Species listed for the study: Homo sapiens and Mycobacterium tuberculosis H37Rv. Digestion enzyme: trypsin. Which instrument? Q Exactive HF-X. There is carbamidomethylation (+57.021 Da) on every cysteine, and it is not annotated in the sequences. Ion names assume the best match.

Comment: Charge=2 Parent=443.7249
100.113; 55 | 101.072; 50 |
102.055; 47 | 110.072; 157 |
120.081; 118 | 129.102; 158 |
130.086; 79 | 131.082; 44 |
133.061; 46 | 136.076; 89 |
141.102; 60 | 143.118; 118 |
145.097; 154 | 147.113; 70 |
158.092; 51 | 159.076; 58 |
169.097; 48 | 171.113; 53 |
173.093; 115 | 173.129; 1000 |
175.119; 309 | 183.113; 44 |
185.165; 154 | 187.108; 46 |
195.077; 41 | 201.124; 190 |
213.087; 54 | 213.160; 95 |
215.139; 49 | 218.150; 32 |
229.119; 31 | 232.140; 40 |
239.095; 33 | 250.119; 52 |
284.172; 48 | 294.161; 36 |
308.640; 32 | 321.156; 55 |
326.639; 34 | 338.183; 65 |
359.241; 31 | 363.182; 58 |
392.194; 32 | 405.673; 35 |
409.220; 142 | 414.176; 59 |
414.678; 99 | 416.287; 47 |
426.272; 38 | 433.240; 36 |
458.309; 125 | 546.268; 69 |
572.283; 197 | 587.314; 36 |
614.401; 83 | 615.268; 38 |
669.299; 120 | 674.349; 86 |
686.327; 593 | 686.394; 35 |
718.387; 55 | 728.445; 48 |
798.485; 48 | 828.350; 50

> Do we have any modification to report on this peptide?
No, there is none to report.

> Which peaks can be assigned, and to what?
175.119 [y1]; 338.183 [y2]; 409.220 [y3]; 572.283 [y4]; 686.327 [y5]; 201.124 [b2]; 158.092 [y1-NH3]; 321.156 [y2-NH3]; 392.194 [y3-NH3]; 669.299 [y5-NH3]; 183.113 [b2-H2O]; 173.129 [a2]; 136.076 [imm. Y]

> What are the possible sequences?
1. SLNYAYR	confident